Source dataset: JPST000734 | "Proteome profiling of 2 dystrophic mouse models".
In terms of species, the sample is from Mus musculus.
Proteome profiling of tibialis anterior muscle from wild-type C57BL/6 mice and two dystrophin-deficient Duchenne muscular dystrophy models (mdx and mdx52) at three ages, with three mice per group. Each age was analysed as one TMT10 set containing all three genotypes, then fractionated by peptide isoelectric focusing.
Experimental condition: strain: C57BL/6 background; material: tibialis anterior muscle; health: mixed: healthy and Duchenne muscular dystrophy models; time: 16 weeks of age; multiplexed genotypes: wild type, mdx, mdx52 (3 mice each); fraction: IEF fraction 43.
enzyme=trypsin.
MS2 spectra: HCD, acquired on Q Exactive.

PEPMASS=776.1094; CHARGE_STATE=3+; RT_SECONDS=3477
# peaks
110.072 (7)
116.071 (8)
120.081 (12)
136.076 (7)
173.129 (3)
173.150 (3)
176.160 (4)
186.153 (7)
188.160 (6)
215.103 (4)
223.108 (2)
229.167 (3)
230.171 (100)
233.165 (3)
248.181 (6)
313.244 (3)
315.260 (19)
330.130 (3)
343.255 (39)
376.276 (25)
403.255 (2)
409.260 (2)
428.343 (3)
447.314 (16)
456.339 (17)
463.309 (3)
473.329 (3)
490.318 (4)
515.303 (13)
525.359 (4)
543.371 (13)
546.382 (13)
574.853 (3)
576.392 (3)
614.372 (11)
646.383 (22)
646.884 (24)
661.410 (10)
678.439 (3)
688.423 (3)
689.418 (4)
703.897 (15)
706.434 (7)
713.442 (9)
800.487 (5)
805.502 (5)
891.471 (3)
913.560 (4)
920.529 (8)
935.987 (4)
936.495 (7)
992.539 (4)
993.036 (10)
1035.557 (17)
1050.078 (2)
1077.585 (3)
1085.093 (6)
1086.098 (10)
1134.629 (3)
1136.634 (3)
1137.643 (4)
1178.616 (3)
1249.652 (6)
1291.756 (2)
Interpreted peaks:
y1+ +K(+229.16)	376.28
y2+ +A	447.31
y3+ +V	546.38
y4+ +D	661.41
y5++ +R	409.26
y8++ +AFI	574.85
y9+ +E(+14.02)	1291.76
y9++	646.38
y10++ +D	703.90
y14++	935.99
y15++ +L	992.54
b1+ +(+229.16)-L	343.26
b2+ +L	456.34
b3+ +S	543.37
b4+ +Y	706.43
b5+ +V	805.50
b6+ +D	920.53
b7+ +D	1035.56
b8+ +E(+14.02)	1178.62
b9+ +A	1249.65
y5-NH3+	800.49
y6-NH3+	913.56
b3-H2O+	525.36
b4-H2O+	688.42
a1+	315.26
a2+	428.34
a4+	678.44
VD internal	215.10
VDD internal	330.13
imm(F)	120.08
imm(Y)	136.08
tag ion	230.17
y9++ isotope	646.88
y14++ isotope	936.50
y15++ isotope	993.04
Top candidate: (+229.16)-LLSYVDDE(+14.02)AFIRDVAK(+229.16)
ID confidence: fairly high
Chemical formula: C101[13C]8H174N22[15N]2O31
Mass error: +3.3 ppm
Share of listed intensity explained: 75%
Backbone bonds with an ion: 14 of 15
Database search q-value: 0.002
Measured neutral mass: 2325.306 Da